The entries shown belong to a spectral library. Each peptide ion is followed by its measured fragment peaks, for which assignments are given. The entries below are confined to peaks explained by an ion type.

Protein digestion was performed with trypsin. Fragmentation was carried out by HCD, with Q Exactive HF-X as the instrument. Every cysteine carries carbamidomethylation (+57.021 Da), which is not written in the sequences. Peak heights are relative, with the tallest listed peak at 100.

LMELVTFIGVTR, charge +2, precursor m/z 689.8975
    m=104.05 h=13.8 <immonium M>
    m=120.08 h=19.0 <immonium F>
    m=175.12 h=26.2 <y1>
    m=217.14 h=62.1 <a2>
    m=245.14 h=46.0 <b2>
    m=374.18 h=65.8 <b3>
    m=432.26 h=23.8 <y4>
    m=487.27 h=17.1 <b4>
    m=545.35 h=18.8 <y5>
    m=692.42 h=30.2 <y6>
    m=793.47 h=100.0 <y7>
    m=892.54 h=61.9 <y8>
    m=1005.63 h=34.4 <y9>
    m=1134.67 h=51.9 <y10>
Assignment confidence: 90%

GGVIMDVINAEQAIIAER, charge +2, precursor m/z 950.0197
    m=214.12 h=52.5 <b3>
    m=299.21 h=42.3 <a4>
    m=327.21 h=46.1 <b4>
    m=346.15 h=14.7 <internal MDV>
    m=375.20 h=53.6 <y3>
    m=488.29 h=40.8 <y4>
    m=573.28 h=26.8 <b6>
    m=601.37 h=17.2 <y5>
    m=644.35 h=26.4 <a7>
    m=672.33 h=19.1 <b7>
    m=800.48 h=23.9 <y7>
    m=929.52 h=44.4 <y8>
    m=1000.55 h=43.7 <y9>
    m=1114.61 h=100.0 <y10>
    m=1227.69 h=89.1 <y11>
    m=1326.77 h=19.7 <y12>
    m=1441.77 h=39.4 <y13>
    m=1572.79 h=23.8 <y14>
Assignment confidence: 99%